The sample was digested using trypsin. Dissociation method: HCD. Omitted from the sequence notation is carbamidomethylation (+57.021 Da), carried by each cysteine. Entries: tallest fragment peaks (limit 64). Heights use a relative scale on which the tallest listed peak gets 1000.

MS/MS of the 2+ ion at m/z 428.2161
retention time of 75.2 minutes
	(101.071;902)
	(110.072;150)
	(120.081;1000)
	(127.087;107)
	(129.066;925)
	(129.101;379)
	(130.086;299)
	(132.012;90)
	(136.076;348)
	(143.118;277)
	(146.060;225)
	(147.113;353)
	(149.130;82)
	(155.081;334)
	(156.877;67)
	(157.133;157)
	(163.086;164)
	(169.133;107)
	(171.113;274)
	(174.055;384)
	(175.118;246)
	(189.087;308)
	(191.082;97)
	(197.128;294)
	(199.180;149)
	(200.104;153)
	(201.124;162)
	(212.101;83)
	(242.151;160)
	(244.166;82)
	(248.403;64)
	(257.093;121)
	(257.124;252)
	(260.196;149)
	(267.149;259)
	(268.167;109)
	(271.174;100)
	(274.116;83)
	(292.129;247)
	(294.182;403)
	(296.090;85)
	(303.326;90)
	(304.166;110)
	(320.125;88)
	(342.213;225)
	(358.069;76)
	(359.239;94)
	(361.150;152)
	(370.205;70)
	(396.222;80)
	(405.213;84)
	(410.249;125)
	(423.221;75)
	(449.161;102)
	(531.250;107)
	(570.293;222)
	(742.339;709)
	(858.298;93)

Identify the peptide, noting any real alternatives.
- IGDFEFK [0.99]

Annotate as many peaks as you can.
  147.113 y1
  294.182 y2
  423.221 y3
  570.293 y4
  742.339 y6
  171.113 b2
  129.101 y1-H2O
  130.086 y1-NH3
  405.213 y3-H2O
  143.118 a2
  320.125 GDF internal
  120.081 Imm-F

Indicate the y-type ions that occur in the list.
y1, y2, y3, y4 and y6.